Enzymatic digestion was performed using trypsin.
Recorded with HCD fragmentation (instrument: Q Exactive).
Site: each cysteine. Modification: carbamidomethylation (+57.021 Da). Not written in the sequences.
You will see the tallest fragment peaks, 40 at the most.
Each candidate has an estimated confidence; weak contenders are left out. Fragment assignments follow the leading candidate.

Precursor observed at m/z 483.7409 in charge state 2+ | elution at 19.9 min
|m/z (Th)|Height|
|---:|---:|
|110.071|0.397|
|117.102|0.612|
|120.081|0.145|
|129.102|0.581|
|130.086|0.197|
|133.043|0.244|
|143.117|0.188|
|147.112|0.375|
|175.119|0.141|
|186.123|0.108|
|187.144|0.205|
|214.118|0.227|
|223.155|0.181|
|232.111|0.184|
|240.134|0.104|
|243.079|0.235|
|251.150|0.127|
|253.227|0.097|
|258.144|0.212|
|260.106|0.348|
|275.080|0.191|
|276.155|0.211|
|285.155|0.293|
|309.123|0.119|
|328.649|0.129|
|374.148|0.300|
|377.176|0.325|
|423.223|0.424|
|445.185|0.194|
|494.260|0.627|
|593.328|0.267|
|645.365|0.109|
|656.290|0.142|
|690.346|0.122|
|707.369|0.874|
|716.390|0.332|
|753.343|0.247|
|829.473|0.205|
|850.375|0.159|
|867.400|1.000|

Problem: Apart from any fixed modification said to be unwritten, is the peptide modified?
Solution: No.

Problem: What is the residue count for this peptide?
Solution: Number of residues: 8.

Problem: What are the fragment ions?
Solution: 120.08 -> immonium F, 129.10 -> y1-H2O+, 130.09 -> y1-NH3+, 133.04 -> immonium C(cam), 147.11 -> y1+, 186.12 -> internal-NV-CO, 214.12 -> internal-NV, 232.11 -> a2+, 258.14 -> y2-H2O+, 260.11 -> b2+, 275.08 -> internal-CN, 276.16 -> y2+, 285.16 -> internal-NVA, 374.15 -> b3+, 423.22 -> y3+, 445.19 -> internal-CNVA, 494.26 -> y4+, 593.33 -> y5+, 690.35 -> y6-NH3+, 707.37 -> y6+, 850.38 -> y7-NH3+, 867.40 -> y7+

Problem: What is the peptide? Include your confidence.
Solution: VCNVAFEK
Reliability: 0.99